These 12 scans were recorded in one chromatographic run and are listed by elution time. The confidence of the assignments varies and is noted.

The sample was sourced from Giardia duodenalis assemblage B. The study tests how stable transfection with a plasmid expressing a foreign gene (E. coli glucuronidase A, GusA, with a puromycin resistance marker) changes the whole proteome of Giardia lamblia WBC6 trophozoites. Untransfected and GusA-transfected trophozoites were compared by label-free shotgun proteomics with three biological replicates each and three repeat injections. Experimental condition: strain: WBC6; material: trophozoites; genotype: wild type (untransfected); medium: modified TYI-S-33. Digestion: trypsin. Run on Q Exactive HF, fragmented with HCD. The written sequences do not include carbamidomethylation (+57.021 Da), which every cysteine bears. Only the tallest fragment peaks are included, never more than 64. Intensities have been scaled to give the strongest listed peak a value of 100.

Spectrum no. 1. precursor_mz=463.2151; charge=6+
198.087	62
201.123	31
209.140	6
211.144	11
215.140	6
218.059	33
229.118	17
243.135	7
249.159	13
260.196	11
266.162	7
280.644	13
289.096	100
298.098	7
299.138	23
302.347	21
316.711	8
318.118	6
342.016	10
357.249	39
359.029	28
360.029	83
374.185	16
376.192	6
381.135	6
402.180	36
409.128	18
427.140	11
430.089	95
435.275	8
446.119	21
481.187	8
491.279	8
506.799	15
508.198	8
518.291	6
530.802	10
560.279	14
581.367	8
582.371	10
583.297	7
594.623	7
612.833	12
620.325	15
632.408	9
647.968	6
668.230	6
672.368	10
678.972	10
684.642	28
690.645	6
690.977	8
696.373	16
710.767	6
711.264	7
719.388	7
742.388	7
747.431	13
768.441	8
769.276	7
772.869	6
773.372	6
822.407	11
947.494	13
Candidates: {"GCALLGMECHVCCPDHKDFKPIK with an M+2 precursor": "confident"}
Peak annotations: 289.096 (b3), 357.249 (y3), 402.180 (b4), 218.059 (b2), 409.128 (int ECH-H2O), 374.185 (a4), 506.799 (y8++), 747.431 (y6), 612.833 (y10++), 260.196 (y2), 822.407 (y13++), 427.140 (int ECH), 632.408 (y5), 690.977 (y16+++ isotope), 316.711 (y5++), 773.372 (y12++ isotope), 690.645 (y16+++), 772.869 (y12++)

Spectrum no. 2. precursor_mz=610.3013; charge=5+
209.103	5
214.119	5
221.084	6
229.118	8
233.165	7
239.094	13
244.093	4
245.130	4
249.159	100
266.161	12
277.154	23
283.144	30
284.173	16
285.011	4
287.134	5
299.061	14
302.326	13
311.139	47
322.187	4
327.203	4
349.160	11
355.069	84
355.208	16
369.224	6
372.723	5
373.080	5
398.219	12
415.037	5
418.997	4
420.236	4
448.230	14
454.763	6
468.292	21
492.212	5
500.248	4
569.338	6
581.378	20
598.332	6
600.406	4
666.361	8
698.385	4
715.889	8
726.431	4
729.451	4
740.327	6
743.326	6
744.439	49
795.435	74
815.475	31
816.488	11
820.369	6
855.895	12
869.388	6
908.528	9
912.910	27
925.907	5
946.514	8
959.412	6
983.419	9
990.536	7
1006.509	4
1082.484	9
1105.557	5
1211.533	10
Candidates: {"YLPGGHVYEENVEKGDAGANMAYLLAHK with an M+1 precursor": "fairly confident"}
Peak annotations: 249.159 (a2), 744.439 (y6), 815.475 (y7), 277.154 (b2), 468.292 (y4), 581.378 (y5), 284.173 (y2), 355.208 (y3), 448.230 (int PGGHV), 266.161 (y2-H2O), 349.160 (int PGGH), 946.514 (y8), 372.723 (y6++), 244.093 (int GDA), 322.187 (int LAH)

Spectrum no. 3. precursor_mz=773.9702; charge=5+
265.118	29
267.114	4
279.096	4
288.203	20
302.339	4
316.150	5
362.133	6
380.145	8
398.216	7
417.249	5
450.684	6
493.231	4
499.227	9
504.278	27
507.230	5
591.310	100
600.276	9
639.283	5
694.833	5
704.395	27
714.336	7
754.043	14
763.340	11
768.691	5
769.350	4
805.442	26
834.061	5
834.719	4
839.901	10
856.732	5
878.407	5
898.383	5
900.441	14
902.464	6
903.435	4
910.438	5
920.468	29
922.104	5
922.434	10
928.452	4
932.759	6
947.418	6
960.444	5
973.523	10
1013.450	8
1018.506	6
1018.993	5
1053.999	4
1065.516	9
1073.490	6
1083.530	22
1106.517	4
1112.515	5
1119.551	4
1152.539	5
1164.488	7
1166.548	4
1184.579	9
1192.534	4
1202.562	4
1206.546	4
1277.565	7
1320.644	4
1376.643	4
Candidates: {"YTPTHYPSGCLVSVEYPHHVDQLTYDTLSSEIR with an M+1 precursor": "fairly confident"}
Peak annotations: 591.310 (y5), 920.468 (y8), 265.118 (b2), 704.395 (y6), 504.278 (y4), 805.442 (y7), 1083.530 (y9), 288.203 (y2), 763.340 (b6), 600.276 (b5), 1184.579 (y10), 1065.516 (y9-H2O), 499.227 (int PTHY), 380.145 (int TYD), 714.336 (int PHHVDQ), 1277.565 (b11), 1164.488 (b10), 902.464 (y8-H2O), 947.418 (b8), 362.133 (int TYD-H2O), 417.249 (y3), 639.283 (b11++), 856.732 (b22+++), 316.150 (int SVE), 279.096 (int YD), 493.231 (int LTYD), 903.435 (y8-NH3)

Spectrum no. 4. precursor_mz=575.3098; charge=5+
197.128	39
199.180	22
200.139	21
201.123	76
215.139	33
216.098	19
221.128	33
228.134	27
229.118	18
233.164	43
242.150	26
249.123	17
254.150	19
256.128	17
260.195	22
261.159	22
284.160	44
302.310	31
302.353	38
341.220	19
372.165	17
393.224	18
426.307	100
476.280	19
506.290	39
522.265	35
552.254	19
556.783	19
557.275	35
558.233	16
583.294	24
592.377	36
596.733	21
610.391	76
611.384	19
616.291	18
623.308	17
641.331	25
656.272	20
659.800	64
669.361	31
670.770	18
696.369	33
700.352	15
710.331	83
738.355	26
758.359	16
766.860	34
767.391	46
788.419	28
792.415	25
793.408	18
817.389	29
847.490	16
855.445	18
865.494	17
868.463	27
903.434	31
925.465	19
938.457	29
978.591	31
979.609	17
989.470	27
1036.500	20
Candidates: {"KLLAPSPASLFLTLTSQNSSGHDGSSKK with an M+1 precursor": "fairly confident"}
Peak annotations: 426.307 (b4), 710.331 (y14++), 610.391 (b6), 659.800 (y13++), 506.290 (y5), 592.377 (b6-H2O), 766.860 (y15++), 978.591 (b10), 817.389 (y16++), 938.457 (y18-H2O++), 989.470 (y10), 552.254 (y11++), 616.291 (y12++), 256.128 (int APS), 847.490 (b9-H2O), 758.359 (y15-NH3++)

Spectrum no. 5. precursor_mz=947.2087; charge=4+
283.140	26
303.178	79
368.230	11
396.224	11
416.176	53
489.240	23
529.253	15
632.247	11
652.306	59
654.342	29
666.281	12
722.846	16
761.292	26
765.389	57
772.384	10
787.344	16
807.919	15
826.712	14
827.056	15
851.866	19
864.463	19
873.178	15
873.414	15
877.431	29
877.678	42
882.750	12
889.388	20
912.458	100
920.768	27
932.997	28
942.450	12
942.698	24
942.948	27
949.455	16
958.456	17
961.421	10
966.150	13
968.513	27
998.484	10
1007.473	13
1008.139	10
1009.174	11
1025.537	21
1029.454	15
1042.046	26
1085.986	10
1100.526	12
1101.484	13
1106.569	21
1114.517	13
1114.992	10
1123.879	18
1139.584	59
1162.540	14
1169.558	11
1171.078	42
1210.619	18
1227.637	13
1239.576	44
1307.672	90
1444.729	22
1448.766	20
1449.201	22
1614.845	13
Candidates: {"FMHSEEKPDTELEEFAHLGIHPANIFLYADGAR with an M+1 precursor": "confident"}
Peak annotations: 912.458 (y8), 1307.672 (y12), 303.178 (y3), 652.306 (y6), 1139.584 (y10), 765.389 (y7), 416.176 (b3), 1239.576 (b21++), 1171.078 (y21++), 877.678 (y31++++ isotope), 654.342 (y12++), 877.431 (y31++++), 932.997 (y17++), 942.948 (precursor-NH3++++ isotope), 968.513 (y18++), 920.768 (b24+++), 761.292 (b6), 283.140 (int PAN), 1042.046 (y19++), 942.698 (precursor-NH3++++), 489.240 (y5), 1444.729 (y13), 1025.537 (y9), 1106.569 (y20++), 889.388 (b7), 851.866 (b14++), 864.463 (y16++), 1210.619 (y11), 1123.879 (y30+++), 958.456 (b25+++), 787.344 (b13++), 1029.454 (b17++), 807.919 (y15++), 1162.540 (b20-NH3++), 826.712 (b21+++), 1007.473 (b26+++), 1227.637 (y22++), 966.150 (y26+++), 1614.845 (y15), 1101.484 (b9), 1114.517 (b19++), 882.750 (b23+++), 942.450 (precursor-H2O++++), 666.281 (b11++), 632.247 (b5), 396.224 (int PANI), 1169.558 (y31+++), 1085.986 (b18++)

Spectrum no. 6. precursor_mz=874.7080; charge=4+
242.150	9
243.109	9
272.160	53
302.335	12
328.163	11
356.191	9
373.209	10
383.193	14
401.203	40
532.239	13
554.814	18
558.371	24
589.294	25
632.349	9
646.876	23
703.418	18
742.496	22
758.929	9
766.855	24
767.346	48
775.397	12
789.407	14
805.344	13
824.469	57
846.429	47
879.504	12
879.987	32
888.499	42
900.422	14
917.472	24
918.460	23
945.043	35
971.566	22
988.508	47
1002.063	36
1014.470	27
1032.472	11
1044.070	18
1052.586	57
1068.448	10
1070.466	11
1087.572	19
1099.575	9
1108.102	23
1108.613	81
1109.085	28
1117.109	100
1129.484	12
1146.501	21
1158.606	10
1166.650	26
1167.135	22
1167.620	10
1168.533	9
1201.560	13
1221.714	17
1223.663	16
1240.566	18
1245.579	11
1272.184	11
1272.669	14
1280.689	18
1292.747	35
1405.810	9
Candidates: {"SLAEM[Oxidation]GDTLNNVETNLQNQIAIHNDAIAALRK with an M+2 precursor": "tentative", "SLAEM[Oxidation]GDTLNNVETNLQNQIAIHNDALAALRK with an M+2 precursor": "tentative"}
Peak annotations (top candidate): 1117.109 (y20++), 1108.613 (y10), 824.469 (y15++), 1052.586 (y19++), 272.160 (b3), 888.499 (y16++), 401.203 (b4), 1002.063 (y18++), 945.043 (y17++), 1292.747 (y12), 879.987 (y16-NH3++), 1166.650 (y21++), 558.371 (y5), 646.876 (y12++), 1108.102 (y20-H2O++), 971.566 (y9), 742.496 (y7), 554.814 (y10++), 703.418 (y13++), 1280.689 (y23++), 1044.070 (y19-NH3++), 1221.714 (y11), 1223.663 (y22++), 383.193 (b4-H2O), 879.504 (y16-H2O++), 1272.184 (y23-NH3++), 328.163 (int NNV), 373.209 (a4), 758.929 (y14-NH3++), 243.109 (int QN), 356.191 (int NLQ), 242.150 (int LQ)

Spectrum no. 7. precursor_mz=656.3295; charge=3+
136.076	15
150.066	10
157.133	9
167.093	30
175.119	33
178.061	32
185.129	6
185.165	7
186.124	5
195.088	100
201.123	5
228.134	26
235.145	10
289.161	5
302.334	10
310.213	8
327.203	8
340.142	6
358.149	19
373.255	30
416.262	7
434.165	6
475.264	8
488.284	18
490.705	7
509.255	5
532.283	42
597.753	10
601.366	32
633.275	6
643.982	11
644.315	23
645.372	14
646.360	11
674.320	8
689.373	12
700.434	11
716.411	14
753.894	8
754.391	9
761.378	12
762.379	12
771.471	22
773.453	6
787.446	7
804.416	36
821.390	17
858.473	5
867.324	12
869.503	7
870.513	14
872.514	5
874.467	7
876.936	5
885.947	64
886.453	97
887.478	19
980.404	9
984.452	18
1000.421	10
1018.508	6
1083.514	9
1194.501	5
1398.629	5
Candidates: {"YVGWTDLICAAALGSVNR with an M+1 precursor": "fairly confident"}
Peak annotations: 532.283 (y5), 175.119 (y1), 136.076 (Imm-Y), 716.411 (y7), 645.372 (y6), 235.145 (a2), 475.264 (y4), 787.446 (y8), 1018.508 (y10), 289.161 (y2), 858.473 (y9)

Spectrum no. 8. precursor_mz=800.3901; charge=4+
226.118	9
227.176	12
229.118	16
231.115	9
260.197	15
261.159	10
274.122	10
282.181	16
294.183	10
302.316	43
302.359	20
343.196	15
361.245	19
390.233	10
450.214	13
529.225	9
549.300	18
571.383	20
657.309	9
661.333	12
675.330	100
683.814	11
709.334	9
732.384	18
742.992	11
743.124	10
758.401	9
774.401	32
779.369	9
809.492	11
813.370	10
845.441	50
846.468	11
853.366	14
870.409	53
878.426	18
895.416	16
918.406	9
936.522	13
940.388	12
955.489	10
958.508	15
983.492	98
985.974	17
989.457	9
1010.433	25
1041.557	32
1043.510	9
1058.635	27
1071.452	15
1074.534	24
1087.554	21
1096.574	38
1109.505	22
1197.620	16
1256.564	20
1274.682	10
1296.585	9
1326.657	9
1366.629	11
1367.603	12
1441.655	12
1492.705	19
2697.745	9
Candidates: unidentified

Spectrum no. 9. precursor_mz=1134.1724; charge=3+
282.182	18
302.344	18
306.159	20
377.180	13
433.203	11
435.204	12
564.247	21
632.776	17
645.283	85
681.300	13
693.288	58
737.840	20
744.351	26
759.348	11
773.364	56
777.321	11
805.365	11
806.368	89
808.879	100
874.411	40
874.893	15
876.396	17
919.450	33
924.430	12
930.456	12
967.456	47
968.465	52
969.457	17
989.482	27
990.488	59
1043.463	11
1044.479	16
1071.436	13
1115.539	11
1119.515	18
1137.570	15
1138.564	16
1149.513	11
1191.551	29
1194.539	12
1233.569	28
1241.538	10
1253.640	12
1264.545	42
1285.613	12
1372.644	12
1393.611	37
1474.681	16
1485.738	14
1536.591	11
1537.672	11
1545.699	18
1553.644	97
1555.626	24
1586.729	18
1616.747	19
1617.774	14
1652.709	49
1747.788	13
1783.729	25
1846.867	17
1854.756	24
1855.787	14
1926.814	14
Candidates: {"KHGGDYFALCDPLAAMVCCNEAIIEEEMR with an M+1 precursor": "confident"}
Peak annotations: 808.879 (b15++), 1553.644 (y12), 806.368 (y6), 990.488 (y8), 693.288 (y5), 773.364 (b14++), 1652.709 (y13), 1264.545 (b11), 874.411 (b16++), 1393.611 (y11), 919.450 (y7), 1233.569 (y10), 989.482 (b9), 1783.729 (y14), 1854.756 (y15), 564.247 (y4), 306.159 (y2), 737.840 (b13++), 1616.747 (b15), 282.182 (int PLA), 1119.515 (y9), 1545.699 (b14), 632.776 (b11++), 876.396 (b8), 1846.867 (b17), 1474.681 (b13), 681.300 (b12++), 1747.788 (b16), 435.204 (y3), 777.321 (y12++), 1536.591 (y12-NH3), 805.365 (b7), 1149.513 (b10)

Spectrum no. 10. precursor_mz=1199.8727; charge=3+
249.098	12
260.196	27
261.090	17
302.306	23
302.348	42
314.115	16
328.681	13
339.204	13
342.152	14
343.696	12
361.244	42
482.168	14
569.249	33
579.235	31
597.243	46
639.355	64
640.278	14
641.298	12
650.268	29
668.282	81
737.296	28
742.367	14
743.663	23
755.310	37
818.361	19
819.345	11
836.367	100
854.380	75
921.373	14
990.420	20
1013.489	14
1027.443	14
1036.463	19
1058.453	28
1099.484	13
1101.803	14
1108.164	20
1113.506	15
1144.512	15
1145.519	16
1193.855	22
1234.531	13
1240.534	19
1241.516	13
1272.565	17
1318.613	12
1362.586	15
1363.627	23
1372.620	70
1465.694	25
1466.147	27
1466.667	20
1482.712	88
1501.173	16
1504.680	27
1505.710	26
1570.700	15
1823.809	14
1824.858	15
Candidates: {"EMAQHASVPCINALDDFGHPLQMVCDFMTIK + a sodium ion in place of a proton (+21.982 Da) (site open)": "tentative"}
Peak annotations: 836.367 (b8-H2O), 1482.712 (y12), 668.282 (b6), 854.380 (b8), 1372.620 (y23++), 639.355 (y5), 597.243 (b5), 361.244 (y3), 755.310 (b7), 569.249 (a5), 579.235 (b5-H2O), 650.268 (b6-H2O), 737.296 (b7-H2O), 1058.453 (b19++), 1504.680 (b14-H2O), 260.196 (y2), 1363.627 (y23-H2O++), 1193.855 (precursor-H2O+++), 261.090 (b2), 1272.565 (y10), 314.115 (b3-H2O), 1501.173 (y26++), 1145.519 (y9 isotope), 1144.512 (y9), 1013.489 (y8), 339.204 (int PLQ)

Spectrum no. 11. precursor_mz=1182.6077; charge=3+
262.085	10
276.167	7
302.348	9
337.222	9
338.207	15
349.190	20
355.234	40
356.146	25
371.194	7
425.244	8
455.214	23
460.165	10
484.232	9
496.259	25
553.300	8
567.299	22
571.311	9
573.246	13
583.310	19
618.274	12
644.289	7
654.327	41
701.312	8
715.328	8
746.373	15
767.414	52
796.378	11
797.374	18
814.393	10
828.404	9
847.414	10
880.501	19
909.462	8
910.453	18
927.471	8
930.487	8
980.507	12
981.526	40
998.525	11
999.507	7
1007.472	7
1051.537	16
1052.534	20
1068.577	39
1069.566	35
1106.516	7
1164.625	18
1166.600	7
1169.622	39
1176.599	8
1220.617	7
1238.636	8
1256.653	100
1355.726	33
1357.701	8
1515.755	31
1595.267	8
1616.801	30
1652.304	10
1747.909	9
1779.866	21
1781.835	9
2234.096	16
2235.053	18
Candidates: {"QLLSEQDLAALKPEEVYTCVSTSTILSAFMAK with an M+2 precursor": "confident"}
Peak annotations: 1256.653 (y12), 767.414 (y7), 654.327 (y6), 355.234 (b3), 1068.577 (y10), 1169.622 (y11), 1069.566 (b10), 1355.726 (y13), 1515.755 (y14), 1616.801 (y15), 356.146 (int PEE), 496.259 (y4), 455.214 (int PEEV), 567.299 (y5), 1779.866 (y16), 349.190 (y3), 1052.534 (b10-NH3), 880.501 (y8), 1164.625 (b11-H2O), 797.374 (b7-NH3), 910.453 (b8-NH3), 1051.537 (b10-H2O), 2234.096 (y20), 338.207 (b3-NH3), 618.274 (int PEEVY), 980.507 (b9-H2O), 998.525 (b9), 796.378 (b7-H2O), 262.085 (int TC), 814.393 (b7), 460.165 (int SEQD), 571.311 (b5), 1747.909 (b16-NH3), 337.222 (b3-H2O), 909.462 (b8-H2O), 553.300 (b5-H2O), 927.471 (b8), 425.244 (b4-NH3), 371.194 (int DLAA)

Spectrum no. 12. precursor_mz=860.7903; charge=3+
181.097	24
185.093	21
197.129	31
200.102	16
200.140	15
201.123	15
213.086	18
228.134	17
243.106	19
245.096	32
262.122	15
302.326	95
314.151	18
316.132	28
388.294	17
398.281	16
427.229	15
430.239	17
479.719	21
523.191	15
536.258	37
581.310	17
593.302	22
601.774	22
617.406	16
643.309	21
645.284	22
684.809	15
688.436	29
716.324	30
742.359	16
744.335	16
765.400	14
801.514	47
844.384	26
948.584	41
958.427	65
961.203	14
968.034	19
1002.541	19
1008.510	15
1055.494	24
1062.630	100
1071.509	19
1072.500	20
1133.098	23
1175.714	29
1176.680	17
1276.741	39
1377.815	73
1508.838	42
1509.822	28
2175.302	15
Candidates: {"M[Oxidation]PASEIAQNIMTTLNFLATQLKK with an M+1 precursor": "confident"}
Peak annotations: 1062.630 (y9), 1377.815 (y12), 958.427 (b9), 801.514 (y7), 1508.838 (y13), 948.584 (y8), 1276.741 (y11), 245.096 (b2), 716.324 (b7), 688.436 (y6), 1175.714 (y10), 316.132 (b3), 844.384 (b8), 181.097 (b2-CH4SO), 645.284 (b6), 968.034 (y17++), 1071.509 (b10), 243.106 (int QN), 388.294 (y3), 228.134 (int NI), 200.102 (int AQ), 617.406 (y5), 200.140 (int NI-CO), 427.229 (int IAQN)